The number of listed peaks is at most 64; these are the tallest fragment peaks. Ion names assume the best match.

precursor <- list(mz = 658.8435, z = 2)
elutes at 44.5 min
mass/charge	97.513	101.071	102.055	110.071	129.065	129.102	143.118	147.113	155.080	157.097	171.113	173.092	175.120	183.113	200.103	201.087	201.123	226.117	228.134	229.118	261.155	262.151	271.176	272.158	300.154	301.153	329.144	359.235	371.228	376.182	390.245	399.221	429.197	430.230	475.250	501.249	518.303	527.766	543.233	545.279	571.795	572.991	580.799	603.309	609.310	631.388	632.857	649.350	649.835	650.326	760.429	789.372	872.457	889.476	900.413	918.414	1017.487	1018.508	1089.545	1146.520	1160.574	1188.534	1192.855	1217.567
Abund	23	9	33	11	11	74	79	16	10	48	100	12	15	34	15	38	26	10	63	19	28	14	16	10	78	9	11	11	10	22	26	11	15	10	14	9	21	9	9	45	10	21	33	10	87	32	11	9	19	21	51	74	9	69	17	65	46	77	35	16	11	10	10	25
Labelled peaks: 101.071 [immonium Q]; 102.055 [immonium E]; 129.065 [int(GA)]; 129.102 [a2]; 157.097 [b2]; 173.092 [int(AE-CO)]; 175.120 [y1]; 200.103 [int(GAA)]; 201.087 [int(AE)]; 228.134 [b3]; 262.151 [y2]; 329.144 [int(GAAE)]; 390.245 [y3]; 501.249 [y8-NH3++]; 518.303 [y4]; 545.279 [y9++]; 580.799 [y10++]; 609.310 [y11++]; 631.388 [y5]; 649.835 [parent-H2O++]; 650.326 [parent-NH3++]; 760.429 [y6]; 889.476 [y7]; 1018.508 [y8]; 1089.545 [y9]; 1160.574 [y10]
ID: VGAAEEELQKSR, probability 0.99
Calculated mass: 1315.6732 Da | Precursor error: -0.6 ppm | Backbone bonds with an ion: 11 of 11 | Taxon: Homo sapiens | Observed mass: 1315.672 Da | Order taken from the database: none
Probably mixed in: VAEVEGEQVDNK [z=2] - 147.113 [y1]; 171.113 [b2]; 261.155 [y2]; 300.154 [b3]; 376.182 [y3]; 399.221 [b4]; 475.250 [y4]; 603.309 [y5]; 789.372 [y7]; 918.414 [y8]; 1017.487 [y9]; 1146.520 [y10]; 1217.567 [y11]

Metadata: The study's record names Homo sapiens and Mus musculus. Digestion enzyme: trypsin. Measured on Q Exactive.